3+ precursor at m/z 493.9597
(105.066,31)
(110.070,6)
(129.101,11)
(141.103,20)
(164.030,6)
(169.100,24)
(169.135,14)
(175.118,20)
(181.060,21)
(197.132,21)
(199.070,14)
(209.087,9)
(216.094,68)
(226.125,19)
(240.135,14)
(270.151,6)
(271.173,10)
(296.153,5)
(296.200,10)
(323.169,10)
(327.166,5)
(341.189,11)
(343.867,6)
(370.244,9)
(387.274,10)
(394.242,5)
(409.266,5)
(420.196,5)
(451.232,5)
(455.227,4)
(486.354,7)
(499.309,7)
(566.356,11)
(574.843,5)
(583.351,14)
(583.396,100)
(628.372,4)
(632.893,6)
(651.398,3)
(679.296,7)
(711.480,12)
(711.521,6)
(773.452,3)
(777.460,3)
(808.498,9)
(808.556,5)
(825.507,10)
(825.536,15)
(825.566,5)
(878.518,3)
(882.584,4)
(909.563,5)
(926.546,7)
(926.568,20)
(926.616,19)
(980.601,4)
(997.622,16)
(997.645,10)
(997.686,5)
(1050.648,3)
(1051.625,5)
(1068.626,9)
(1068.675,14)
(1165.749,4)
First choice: SQVPAATNKPVVLR, probability 99%
Mods: none
Elemental formula: C65H114N20O19
Theoretical neutral mass: 1478.8569 Da
Mass error: +0.2 ppm
Intensity explained: 49%
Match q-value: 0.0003
Source protein: 3-hydroxy-5-phosphonooxypentane-2,4-dione thiolase (lsrF, A6TEB4)
Protein's organism: Klebsiella pneumoniae
Residues the ladder does not order: S1-Q2, P4-A5, P10-V11, V12-L13
What each peak is: 175.118 -> y1; 387.274 -> y3; 583.396 -> y5; 711.480 -> y6; 825.536 -> y7; 926.568 -> y8; 997.622 -> y9; 499.309 -> y9^2; 583.351 -> y11^2; 632.893 -> y12^2; 216.094 -> b2; 271.173 -> y2-17; 370.244 -> y3-17; 566.356 -> y5-17; 808.498 -> y7-17; 909.563 -> y8-17; 980.601 -> y9-17; 1050.648 -> y10-18; 1051.625 -> y10-17; 574.843 -> y11-17^2; 199.070 -> b2-17; 240.135 -> internal PAA

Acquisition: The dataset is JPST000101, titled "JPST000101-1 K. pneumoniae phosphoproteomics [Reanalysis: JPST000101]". Taxon: Klebsiella pneumoniae. Phosphoproteomics of bacteria using a phosphopeptide enrichment protocol designed to identify over 1000 phosphopeptides from a single bacterial sample, used to define serine/threonine phosphorylation motifs. Recorded for this sample: extract: phosphopeptide enrichment. Digested with trypsin. Source instrument: TripleTOF 5600.